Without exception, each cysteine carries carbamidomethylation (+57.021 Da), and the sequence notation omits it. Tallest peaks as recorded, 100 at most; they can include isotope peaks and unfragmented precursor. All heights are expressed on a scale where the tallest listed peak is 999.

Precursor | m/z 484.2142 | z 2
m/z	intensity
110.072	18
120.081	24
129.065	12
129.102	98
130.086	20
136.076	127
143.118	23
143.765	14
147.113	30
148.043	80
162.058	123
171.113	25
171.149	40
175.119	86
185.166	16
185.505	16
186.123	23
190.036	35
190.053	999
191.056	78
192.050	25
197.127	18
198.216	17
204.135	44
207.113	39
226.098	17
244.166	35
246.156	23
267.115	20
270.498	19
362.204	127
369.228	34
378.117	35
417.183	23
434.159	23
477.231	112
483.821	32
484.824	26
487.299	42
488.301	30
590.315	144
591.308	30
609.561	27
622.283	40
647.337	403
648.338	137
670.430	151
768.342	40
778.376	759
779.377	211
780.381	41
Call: (+42.01)-M(+15.99)MGLDSAGK
Chance of being right: 98%
PTMs: acetylation on the N-terminus and oxidation on M1 | Molecular formula: C38H66N10O15S2 | Calculated monoisotopic mass: 966.4151 Da | Error: -1.2 ppm | Bond coverage: 7 of 8 | Protein: ADP-ribosylation factor-like protein 11 (ARL11, Q969Q4) | Species: Homo sapiens | Measured neutral mass: 966.414 Da | Stretches of unproven order: S6-A7
Assigned peaks:
129.07,AG internal
129.10,y1-H2O
130.09,y1-NH3
143.12,GL-CO internal
147.11,y1
162.06,a1
171.11,GL internal
186.12,y2-H2O
190.05,b1
191.06,b1+i
204.14,y2
362.20,y4
378.12,b3
417.18,MGLD internal
477.23,y5
590.32,y6
647.34,y7
648.34,y7+i
778.38,y8
779.38,y8+i
780.38,y8+2i

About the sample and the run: Biological source: Homo sapiens. Acquired with HCD fragmentation.